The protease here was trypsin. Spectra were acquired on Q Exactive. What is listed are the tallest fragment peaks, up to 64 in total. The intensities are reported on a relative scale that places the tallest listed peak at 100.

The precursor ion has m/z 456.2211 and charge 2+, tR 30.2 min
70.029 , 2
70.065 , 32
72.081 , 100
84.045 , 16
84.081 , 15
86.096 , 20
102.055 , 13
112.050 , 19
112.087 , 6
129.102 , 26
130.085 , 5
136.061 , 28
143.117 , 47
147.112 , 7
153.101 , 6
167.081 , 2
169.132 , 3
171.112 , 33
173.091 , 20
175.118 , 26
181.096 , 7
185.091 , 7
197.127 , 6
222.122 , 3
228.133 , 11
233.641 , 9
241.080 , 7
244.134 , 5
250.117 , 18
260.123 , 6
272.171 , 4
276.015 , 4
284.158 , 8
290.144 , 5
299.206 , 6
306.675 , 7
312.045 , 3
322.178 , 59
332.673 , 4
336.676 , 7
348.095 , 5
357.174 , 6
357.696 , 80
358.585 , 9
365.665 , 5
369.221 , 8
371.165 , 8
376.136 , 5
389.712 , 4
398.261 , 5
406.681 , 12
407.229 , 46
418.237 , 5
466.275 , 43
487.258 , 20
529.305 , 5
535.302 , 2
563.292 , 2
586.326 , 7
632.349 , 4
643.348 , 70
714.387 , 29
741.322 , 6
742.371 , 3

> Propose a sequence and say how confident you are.
VAGVS(+79.97)KDR - almost certain

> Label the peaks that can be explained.
72.08: immonium V
84.08: immonium K-NH3
112.09: immonium R-NH3
143.12: a2
153.10: b2-H2O
171.11: b2
175.12: y1
228.13: b3
244.13: y4-H3PO4++
290.14: y2
322.18: y6-H3PO4++
357.70: y7-H3PO4++
371.17: y6++
406.68: y7++
407.23: prec-H3PO4++
418.24: y3
487.26: y4-H3PO4
586.33: y5-H3PO4
643.35: y6-H3PO4
714.39: y7-H3PO4
741.32: y6